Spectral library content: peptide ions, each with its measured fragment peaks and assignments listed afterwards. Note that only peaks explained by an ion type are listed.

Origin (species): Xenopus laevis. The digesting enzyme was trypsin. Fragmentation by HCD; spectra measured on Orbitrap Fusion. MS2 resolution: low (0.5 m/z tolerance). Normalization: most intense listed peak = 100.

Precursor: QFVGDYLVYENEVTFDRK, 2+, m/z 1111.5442
129.09|20 "y1-H2O"
248.11|29 "a2"
276.23|26 "b2"
303.23|28 "y2"
358.20|22 "b3-NH3"
529.12|27 "b5-H2O"
530.22|52 "b5-NH3"
666.24|25 "y5"
693.24|37 "b6-NH3"
765.43|18 "y6"
806.40|23 "b7-NH3"
924.58|15 "y15++"
974.01|26 "y16++"
1008.47|29 "y8"
1009.42|20 "y8 isotope"
1102.71|84 "precursor-H2O++"
1137.53|34 "y9"
1300.57|100 "y10"
1301.52|52 "y10 isotope"
1381.72|17 "y11-H2O"
1399.65|61 "y11"
1400.59|50 "y11 isotope"
1512.74|29 "y12"
1513.67|25 "y12 isotope"
1675.82|19 "y13"
Probability: 0.99

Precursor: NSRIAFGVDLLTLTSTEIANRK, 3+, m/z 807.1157
129.11|65 "y1-H2O"
480.82|41 "b9++"
488.07|33 "y4"
537.40|76 "b10++"
542.21|25 "b5"
566.74|25 "y10++"
635.48|65 "b12-H2O++"
644.32|43 "b12++"
689.31|24 "b6"
730.41|39 "y6 or y13++"
751.18|29 "b14++"
918.41|43 "y8"
960.50|83 "b9"
961.51|51 "b9 isotope"
1002.34|29 "b19++ or y9-NH3"
1019.46|100 "y9"
1020.49|66 "y9 isotope"
1073.53|86 "b10"
1074.52|30 "b10 isotope"
1132.52|33 "y10"
1186.54|47 "b11"
1187.59|30 "b11 isotope"
1233.58|52 "y11"
1234.58|32 "y11 isotope"
Probability: 0.99

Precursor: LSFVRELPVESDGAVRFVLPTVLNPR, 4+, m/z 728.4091
201.21|18 "b2"
272.15|22 "y2"
386.16|17 "y3"
398.65|45 "y7++"
471.58|17 "b8++"
499.25|23 "y4"
585.89|24 "b10++"
598.26|25 "y5"
699.34|31 "y6"
732.47|24 "b6 or y13-H2O++"
769.98|94 "y14++"
796.41|65 "y7"
797.45|36 "y7 isotope"
827.70|38 "y15++"
845.40|62 "b7"
846.36|32 "b7 isotope"
861.86|22 "y16-H2O++"
871.15|78 "y16++"
904.51|73 "y24+++"
935.69|100 "y17++"
985.27|34 "y18++"
1001.63|58 "b18++"
1058.26|98 "b19++"
Probability: 0.99